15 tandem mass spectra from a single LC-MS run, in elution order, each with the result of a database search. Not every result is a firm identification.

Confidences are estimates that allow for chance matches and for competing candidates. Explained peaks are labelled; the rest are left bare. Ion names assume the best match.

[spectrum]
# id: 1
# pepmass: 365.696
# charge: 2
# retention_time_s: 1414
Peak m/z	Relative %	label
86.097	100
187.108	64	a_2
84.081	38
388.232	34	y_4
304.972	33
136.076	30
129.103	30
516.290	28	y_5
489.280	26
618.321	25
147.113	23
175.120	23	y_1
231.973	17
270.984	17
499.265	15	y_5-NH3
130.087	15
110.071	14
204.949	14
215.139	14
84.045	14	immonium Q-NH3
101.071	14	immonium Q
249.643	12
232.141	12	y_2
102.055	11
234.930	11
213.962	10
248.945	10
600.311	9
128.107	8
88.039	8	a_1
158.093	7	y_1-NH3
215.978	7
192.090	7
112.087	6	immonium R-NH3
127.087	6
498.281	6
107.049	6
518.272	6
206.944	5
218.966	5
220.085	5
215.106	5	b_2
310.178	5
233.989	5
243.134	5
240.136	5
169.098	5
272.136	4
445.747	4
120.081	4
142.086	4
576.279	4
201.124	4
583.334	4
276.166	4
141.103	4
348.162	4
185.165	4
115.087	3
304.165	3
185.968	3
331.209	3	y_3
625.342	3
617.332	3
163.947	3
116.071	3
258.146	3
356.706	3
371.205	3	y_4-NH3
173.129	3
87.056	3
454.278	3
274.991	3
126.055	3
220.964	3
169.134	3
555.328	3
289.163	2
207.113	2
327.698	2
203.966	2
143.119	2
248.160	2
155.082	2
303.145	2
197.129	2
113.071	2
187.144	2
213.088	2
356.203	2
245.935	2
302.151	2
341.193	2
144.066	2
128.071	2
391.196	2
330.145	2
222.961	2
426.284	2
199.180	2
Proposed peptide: DVQGVGR (leaning, 80%)

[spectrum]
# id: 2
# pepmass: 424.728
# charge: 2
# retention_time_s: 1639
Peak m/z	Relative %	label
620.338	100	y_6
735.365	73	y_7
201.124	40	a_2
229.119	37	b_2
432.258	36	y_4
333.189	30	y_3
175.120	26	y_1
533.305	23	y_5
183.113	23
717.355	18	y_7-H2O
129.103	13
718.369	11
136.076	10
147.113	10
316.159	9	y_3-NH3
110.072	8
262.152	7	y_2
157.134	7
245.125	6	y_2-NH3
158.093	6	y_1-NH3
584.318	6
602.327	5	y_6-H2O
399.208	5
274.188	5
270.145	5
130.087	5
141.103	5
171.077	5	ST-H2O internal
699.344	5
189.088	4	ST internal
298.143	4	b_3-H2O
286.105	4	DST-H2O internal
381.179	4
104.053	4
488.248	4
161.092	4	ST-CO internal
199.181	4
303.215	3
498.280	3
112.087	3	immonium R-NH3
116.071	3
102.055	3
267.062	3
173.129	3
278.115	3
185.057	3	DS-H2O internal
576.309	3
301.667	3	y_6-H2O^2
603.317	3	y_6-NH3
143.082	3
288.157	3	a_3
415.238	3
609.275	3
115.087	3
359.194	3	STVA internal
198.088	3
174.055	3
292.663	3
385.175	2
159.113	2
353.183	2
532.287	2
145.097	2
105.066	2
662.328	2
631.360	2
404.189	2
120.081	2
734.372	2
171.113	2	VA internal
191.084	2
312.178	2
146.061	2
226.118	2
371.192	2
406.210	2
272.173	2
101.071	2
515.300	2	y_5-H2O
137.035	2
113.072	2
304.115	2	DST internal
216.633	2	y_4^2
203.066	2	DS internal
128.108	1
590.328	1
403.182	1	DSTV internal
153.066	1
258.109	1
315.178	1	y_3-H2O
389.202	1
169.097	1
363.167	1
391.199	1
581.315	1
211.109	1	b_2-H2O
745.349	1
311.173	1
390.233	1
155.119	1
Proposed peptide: LDSTVASR (confident, 99%)

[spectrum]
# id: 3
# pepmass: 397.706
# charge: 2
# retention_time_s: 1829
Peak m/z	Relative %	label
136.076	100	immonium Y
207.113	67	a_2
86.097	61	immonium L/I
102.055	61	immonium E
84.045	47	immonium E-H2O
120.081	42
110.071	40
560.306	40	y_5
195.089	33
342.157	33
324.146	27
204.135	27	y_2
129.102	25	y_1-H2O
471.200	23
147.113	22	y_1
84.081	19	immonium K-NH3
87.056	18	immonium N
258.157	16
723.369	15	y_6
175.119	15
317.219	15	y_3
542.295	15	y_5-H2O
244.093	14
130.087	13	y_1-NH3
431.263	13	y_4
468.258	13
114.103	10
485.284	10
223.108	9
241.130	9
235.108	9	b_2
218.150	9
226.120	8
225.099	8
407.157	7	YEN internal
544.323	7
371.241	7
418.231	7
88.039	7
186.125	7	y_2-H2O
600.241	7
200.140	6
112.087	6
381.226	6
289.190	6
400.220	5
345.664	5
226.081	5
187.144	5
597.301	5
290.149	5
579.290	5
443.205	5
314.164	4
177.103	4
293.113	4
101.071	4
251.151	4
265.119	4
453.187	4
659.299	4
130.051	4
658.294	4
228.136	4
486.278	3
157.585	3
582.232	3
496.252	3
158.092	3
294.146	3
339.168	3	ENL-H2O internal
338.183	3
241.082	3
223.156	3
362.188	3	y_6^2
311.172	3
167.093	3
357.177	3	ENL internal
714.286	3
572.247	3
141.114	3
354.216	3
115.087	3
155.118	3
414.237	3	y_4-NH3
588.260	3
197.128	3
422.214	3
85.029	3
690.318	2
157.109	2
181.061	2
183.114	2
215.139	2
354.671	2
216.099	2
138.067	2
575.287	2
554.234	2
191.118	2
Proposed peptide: AYENLGK (fairly confident, 95%)

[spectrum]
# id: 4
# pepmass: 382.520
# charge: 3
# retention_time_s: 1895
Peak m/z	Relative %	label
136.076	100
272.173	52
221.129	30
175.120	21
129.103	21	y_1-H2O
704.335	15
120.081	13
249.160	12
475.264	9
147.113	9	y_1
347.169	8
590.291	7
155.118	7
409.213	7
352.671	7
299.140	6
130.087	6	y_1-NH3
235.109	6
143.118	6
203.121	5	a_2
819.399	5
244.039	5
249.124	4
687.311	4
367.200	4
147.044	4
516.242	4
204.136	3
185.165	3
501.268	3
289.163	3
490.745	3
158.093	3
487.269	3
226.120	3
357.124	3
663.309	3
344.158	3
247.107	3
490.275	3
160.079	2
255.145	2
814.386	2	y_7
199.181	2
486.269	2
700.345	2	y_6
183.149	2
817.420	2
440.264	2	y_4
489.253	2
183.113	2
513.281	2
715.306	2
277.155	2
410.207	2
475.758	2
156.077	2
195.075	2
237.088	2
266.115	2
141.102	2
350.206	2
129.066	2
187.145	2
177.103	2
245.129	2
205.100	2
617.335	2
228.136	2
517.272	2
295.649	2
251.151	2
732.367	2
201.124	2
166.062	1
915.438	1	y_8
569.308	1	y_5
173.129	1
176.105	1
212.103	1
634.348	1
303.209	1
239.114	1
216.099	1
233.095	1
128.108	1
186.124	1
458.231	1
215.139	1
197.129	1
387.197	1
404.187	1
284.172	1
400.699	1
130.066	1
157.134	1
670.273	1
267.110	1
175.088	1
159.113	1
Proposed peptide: VMTNMEHGVK (fairly confident, 90%)
Likely interfering peptide: YYLNDKGDR (3+), giving y_1 175.120, y_3 347.169, y_4 475.264, y_5 590.291, y_6 704.335, y_7 817.420

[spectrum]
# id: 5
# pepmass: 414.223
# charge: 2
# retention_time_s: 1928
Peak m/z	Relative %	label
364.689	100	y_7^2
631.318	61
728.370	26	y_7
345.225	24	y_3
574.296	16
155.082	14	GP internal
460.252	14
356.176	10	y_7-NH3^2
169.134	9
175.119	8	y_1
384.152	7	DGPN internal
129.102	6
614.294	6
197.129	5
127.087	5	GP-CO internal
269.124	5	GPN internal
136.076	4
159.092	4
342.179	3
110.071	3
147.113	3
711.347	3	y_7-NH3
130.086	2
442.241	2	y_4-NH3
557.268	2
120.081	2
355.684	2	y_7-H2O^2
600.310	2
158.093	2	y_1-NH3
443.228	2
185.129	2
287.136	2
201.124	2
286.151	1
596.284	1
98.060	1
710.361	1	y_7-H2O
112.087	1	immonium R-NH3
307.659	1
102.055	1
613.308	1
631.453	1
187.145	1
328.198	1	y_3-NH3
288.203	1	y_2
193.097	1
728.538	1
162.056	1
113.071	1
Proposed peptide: VDGPNGLR (tentative, 55%)

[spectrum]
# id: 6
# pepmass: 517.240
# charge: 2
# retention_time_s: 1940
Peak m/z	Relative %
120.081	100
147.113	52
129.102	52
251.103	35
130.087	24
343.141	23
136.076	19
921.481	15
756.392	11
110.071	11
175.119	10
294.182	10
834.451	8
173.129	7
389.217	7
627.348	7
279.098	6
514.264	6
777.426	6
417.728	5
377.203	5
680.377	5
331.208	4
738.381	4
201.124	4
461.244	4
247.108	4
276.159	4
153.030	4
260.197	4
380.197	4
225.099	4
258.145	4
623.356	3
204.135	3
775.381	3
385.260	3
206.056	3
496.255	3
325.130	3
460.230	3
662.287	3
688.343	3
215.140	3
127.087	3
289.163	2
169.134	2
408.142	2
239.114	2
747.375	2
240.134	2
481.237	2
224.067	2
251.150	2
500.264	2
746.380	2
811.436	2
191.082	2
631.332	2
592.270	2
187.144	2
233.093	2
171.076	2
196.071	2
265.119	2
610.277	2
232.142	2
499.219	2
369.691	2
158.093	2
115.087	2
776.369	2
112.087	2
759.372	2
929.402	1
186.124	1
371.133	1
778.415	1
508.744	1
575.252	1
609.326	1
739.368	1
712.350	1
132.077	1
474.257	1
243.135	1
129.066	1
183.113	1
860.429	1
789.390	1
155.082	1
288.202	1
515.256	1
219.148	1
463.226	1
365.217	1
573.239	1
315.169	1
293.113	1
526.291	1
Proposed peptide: no reliable match
Part of the spectrum fits: ISGPGPHEIK (2+), giving y_1 147.113, b_2 201.124, b_3 258.145, y_2 260.197, y_6 680.377, y_7 777.426, y_8 834.451, y_9 921.481

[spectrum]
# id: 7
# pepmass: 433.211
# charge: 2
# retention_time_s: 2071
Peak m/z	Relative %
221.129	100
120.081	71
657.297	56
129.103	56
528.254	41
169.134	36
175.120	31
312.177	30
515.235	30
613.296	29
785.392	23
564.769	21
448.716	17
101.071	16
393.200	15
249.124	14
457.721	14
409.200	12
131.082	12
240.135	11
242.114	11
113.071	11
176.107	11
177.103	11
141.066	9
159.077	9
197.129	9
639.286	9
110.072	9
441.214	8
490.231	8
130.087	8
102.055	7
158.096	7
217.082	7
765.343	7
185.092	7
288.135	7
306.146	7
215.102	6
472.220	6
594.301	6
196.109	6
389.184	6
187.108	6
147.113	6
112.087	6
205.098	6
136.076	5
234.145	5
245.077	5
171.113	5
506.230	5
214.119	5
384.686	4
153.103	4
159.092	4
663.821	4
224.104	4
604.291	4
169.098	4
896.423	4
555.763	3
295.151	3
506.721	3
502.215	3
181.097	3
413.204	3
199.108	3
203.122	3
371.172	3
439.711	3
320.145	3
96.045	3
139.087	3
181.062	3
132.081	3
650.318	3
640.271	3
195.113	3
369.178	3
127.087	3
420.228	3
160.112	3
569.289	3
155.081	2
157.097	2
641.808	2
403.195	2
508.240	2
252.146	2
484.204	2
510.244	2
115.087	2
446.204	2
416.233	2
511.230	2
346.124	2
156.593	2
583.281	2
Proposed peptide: no reliable match
Part of the spectrum fits: TFGTTPVDEKESEHR (4+), giving y_1 175.120, b_2 249.124, b_3 306.146, y_2 312.177, b_5 508.240, y_4 528.254, y_5 657.297, y_6 785.392

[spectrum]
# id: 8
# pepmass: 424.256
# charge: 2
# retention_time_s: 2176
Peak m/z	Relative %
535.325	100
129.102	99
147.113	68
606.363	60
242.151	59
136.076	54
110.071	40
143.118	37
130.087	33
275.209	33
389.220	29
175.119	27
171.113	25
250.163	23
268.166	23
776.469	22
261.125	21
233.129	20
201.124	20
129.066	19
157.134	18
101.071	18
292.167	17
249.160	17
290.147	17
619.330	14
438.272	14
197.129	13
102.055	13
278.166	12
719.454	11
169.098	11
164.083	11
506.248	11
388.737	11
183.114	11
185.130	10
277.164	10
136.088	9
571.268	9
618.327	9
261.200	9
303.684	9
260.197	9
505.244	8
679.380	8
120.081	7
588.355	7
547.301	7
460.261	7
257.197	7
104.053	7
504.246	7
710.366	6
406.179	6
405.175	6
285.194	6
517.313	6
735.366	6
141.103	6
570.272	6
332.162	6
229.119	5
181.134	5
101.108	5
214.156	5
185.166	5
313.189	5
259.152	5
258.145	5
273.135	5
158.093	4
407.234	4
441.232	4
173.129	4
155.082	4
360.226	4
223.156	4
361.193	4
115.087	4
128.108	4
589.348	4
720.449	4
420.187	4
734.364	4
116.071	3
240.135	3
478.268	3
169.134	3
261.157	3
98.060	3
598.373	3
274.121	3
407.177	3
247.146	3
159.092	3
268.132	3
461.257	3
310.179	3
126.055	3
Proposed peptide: not identified

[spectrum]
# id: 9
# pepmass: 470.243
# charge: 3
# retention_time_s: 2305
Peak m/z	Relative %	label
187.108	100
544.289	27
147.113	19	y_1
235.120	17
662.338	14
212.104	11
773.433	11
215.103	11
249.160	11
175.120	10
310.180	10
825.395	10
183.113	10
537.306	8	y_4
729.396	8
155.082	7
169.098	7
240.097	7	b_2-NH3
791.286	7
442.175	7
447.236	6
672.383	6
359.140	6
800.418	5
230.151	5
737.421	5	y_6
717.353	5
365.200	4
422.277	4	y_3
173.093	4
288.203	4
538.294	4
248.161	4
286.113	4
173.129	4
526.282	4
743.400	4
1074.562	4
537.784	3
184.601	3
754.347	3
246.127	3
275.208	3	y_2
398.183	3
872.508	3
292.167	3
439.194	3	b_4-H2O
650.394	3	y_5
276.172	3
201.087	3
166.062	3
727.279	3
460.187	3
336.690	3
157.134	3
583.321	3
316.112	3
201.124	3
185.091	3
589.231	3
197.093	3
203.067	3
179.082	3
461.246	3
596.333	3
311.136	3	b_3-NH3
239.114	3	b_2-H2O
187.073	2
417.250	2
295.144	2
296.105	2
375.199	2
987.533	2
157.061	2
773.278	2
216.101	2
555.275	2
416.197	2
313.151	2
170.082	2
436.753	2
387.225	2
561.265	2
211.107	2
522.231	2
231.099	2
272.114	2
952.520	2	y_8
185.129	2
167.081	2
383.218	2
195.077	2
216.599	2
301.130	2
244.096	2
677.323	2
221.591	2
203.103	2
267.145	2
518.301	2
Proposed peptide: QQAETNSLDFKK (fairly confident, 90%)

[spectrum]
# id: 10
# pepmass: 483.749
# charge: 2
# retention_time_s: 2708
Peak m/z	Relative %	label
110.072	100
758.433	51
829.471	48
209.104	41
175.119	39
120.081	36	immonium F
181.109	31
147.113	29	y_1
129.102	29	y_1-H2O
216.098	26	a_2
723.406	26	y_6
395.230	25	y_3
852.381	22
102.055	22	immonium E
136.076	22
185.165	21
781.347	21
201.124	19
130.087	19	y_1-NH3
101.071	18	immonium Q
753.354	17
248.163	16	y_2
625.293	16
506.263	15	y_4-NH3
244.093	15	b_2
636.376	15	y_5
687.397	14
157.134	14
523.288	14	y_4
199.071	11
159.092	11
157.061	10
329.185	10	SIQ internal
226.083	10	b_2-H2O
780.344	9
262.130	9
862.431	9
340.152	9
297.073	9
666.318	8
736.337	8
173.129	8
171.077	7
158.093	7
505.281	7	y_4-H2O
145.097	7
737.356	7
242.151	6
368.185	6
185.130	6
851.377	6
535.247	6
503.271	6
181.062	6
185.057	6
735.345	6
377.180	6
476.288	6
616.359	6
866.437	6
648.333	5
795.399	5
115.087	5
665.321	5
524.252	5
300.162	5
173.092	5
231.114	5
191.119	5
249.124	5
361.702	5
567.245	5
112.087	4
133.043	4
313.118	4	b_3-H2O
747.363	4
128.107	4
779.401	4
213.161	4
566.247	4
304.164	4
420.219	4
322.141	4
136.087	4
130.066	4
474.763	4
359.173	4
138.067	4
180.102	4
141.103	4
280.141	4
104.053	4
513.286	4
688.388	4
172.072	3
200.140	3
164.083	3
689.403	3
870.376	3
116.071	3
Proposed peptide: NESIQFTK (fairly confident, 95%)
Likely interfering peptide: VLQTFSDR (2+), giving y_1 175.119, b_2 213.161, y_3 377.180, y_4 524.252, y_5 625.293, y_6 753.354, y_7 866.437

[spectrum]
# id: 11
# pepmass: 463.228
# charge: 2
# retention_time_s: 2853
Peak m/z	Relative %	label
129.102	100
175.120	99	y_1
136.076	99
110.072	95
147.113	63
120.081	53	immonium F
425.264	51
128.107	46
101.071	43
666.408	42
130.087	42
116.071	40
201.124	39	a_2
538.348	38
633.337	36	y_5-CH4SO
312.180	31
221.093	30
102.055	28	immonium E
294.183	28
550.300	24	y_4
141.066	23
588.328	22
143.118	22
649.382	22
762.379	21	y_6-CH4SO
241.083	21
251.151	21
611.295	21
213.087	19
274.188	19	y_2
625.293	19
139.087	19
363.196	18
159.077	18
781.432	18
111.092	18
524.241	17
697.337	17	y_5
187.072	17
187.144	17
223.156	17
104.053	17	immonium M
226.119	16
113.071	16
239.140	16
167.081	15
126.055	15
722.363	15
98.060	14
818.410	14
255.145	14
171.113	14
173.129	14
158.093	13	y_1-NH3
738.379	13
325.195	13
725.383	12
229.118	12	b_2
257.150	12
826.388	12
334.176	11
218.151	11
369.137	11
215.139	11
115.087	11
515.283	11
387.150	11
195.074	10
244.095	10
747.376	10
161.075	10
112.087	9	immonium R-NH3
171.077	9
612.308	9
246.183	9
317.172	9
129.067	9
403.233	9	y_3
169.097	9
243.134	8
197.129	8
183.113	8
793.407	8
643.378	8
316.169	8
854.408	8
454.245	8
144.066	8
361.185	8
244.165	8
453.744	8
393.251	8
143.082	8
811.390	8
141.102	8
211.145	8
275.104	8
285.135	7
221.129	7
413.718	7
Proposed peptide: VEM(ox)FEVR (fairly confident, 95%)

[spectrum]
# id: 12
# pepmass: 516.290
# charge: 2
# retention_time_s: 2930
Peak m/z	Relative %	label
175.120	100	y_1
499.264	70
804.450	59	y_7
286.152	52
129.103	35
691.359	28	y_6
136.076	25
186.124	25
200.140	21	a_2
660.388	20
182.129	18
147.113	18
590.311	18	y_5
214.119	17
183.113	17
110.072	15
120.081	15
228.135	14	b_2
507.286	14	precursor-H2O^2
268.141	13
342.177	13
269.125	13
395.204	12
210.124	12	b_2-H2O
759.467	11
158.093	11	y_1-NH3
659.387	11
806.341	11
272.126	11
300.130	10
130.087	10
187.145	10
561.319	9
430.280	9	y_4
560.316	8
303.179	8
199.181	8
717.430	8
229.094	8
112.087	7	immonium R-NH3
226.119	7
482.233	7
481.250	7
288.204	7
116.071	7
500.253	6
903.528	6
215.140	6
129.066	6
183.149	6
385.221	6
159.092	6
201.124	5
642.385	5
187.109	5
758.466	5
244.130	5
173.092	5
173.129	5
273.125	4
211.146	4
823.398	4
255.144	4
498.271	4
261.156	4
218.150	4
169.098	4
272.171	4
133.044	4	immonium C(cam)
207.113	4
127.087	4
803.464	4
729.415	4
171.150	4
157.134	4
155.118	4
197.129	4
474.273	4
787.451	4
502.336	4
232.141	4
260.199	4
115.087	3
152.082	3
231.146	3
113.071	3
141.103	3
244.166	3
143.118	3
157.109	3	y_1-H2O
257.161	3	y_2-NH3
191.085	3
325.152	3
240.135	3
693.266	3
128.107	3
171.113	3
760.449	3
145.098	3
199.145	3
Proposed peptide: QVLTC(cam)GVVR (leaning, 80%)

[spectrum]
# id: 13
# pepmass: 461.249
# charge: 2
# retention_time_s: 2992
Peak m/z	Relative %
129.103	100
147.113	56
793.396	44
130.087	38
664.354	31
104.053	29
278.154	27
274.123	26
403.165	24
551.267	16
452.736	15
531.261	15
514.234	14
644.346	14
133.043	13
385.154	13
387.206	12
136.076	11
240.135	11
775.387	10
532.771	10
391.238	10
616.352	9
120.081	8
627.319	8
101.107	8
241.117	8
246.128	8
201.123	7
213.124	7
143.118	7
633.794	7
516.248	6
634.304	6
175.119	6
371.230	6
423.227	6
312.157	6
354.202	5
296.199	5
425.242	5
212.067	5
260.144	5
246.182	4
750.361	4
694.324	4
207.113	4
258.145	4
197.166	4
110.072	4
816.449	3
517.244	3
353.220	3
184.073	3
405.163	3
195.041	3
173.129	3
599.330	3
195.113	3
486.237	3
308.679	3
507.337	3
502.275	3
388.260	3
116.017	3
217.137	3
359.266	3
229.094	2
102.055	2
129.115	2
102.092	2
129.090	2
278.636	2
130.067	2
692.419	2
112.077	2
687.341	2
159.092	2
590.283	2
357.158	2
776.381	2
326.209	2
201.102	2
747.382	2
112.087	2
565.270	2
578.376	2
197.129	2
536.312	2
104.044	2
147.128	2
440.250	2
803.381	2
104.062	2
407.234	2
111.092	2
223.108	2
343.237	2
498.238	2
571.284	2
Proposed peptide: unknown

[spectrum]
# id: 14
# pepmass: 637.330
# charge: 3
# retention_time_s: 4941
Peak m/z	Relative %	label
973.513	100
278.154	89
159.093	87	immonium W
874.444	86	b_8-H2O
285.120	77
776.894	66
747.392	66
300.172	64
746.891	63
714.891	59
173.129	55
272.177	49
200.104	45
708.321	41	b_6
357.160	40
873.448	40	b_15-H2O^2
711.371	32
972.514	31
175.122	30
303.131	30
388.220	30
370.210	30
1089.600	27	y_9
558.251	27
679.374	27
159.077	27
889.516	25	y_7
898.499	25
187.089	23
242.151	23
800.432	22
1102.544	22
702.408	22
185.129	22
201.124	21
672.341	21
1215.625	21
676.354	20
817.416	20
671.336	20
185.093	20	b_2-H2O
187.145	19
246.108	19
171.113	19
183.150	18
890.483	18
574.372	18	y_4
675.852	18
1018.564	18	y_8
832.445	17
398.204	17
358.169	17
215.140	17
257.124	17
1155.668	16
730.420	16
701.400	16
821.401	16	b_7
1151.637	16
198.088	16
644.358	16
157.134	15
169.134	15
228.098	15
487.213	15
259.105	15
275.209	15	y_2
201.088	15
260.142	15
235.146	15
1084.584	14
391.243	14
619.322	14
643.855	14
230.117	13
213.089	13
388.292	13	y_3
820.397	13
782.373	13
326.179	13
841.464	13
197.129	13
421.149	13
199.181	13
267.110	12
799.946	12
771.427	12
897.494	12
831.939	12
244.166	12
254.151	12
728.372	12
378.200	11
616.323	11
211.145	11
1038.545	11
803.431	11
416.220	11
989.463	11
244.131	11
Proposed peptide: TTDKDFIAESDIWLKK (tentative, 60%)

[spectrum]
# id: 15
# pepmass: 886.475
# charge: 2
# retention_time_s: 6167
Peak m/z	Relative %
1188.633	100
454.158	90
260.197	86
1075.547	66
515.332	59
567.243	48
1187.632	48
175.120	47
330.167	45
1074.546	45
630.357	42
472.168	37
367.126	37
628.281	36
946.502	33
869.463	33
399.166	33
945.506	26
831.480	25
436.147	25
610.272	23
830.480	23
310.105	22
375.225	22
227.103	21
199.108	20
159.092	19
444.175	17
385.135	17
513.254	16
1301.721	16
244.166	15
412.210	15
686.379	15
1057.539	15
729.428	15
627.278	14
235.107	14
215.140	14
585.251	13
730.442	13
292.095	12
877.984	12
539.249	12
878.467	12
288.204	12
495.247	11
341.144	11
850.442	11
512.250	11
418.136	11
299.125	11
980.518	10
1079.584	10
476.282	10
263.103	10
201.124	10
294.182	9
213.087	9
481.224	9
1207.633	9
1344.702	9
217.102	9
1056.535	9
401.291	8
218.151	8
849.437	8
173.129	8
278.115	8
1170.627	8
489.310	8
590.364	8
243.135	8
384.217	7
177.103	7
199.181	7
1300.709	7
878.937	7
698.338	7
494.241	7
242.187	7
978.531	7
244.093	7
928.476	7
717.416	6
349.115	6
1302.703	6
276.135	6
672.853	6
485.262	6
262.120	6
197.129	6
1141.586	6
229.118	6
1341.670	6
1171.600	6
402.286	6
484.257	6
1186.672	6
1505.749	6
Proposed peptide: unidentified

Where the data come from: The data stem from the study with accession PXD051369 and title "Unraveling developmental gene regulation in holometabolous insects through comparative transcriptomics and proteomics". Organism(s): Bombyx mori. The sample: material: whole animal; time: pupa, day 3 post-pupation; stage: pupa. Enzyme: trypsin. Precursors were fragmented using HCD; instrument: Orbitrap Exploris 480.